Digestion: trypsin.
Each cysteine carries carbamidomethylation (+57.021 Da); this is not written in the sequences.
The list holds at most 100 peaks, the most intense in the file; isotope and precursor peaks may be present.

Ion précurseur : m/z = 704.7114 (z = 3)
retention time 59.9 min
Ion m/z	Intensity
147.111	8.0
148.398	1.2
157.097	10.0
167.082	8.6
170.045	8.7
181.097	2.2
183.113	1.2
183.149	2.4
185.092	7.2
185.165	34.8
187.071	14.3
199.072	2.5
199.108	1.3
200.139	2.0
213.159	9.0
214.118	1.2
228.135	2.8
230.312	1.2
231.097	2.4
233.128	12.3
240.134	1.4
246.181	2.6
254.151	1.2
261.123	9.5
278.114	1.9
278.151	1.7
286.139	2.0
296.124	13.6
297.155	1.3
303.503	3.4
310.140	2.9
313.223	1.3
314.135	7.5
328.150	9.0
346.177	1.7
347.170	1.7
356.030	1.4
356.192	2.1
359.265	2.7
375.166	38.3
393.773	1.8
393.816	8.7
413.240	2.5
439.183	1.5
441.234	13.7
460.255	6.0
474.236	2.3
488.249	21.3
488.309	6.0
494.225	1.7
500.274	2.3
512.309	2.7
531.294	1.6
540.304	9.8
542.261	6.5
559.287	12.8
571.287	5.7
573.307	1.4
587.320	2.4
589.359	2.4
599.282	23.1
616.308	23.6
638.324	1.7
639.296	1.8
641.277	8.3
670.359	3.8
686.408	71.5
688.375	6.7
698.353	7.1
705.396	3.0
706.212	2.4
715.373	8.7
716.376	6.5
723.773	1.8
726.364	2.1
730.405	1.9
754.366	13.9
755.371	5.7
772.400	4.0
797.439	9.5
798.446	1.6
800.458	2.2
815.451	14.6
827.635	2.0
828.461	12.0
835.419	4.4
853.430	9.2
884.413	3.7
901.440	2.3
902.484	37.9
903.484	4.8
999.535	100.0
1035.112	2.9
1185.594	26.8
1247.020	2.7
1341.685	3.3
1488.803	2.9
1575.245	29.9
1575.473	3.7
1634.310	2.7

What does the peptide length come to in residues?
20 residues.

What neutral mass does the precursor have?
2111.112 Da, obtained as 3 × (m/z − 1.00728).

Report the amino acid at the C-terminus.
K = lysine.

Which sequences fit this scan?
#1 IVPYNLAGVGEPSEPTELVK, probability 0.99

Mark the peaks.
147.11: y1 | 157.10: internal GV | 167.08: internal PS-H2O | 181.10: internal PT-H2O | 185.09: internal PS | 185.17: a2 | 187.07: internal GE | 199.11: internal PT | 200.14: internal NL-CO | 213.16: b2 | 214.12: internal GVG | 228.14: internal NL | 231.10: internal TE | 233.13: internal PY-CO | 246.18: y2 | 261.12: internal PY | 278.11: internal YN | 286.14: internal VGE | 296.12: internal EPS-H2O | 310.14: internal EPT-H2O | 314.14: internal EPS | 328.15: internal EPT | 356.19: internal NLAG | 359.27: y3 | 375.17: internal PYN | 441.23: internal PTEL | 474.24: internal VPYN | 488.25: internal PYNL | 488.31: y4 | 500.27: y9^2 | 540.30: internal PTELV | 559.29: internal PYNLA | 587.32: b5 | 589.36: y5 | 616.31: internal PYNLAG | 641.28: internal PSEPTE | 686.41: y6 | 698.35: y14-NH3^2 | 797.44: y7-H2O | 798.45: y7-H2O M+1 | 815.45: y7 | 828.46: b8 | 902.48: y8 | 903.48: y8 M+1 | 999.54: y9 | 1185.59: y11 | 1341.69: y13